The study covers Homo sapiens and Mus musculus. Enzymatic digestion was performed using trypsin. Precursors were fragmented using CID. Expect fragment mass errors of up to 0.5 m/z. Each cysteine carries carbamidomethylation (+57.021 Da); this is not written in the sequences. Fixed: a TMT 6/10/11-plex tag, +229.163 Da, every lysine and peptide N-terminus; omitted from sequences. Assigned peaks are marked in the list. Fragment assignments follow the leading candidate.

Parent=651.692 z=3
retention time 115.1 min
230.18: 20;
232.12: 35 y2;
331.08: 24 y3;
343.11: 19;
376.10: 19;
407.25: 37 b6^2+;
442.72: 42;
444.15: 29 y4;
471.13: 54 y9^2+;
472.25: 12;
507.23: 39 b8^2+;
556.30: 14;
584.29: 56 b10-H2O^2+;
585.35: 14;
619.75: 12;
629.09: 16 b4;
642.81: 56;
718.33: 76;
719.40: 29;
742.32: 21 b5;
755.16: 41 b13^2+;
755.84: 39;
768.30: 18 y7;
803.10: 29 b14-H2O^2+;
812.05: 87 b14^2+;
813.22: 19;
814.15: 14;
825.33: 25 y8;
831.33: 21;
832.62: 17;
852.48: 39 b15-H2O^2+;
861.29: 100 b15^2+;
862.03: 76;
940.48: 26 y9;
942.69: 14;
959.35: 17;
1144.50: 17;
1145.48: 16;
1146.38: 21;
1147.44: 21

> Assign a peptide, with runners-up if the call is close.
ANDVIAAEDGPQVLVGR
Est. probability: 99%
Also possible: nothing close

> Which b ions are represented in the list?
b4, b5, b6, b8, b13, b14 and b15.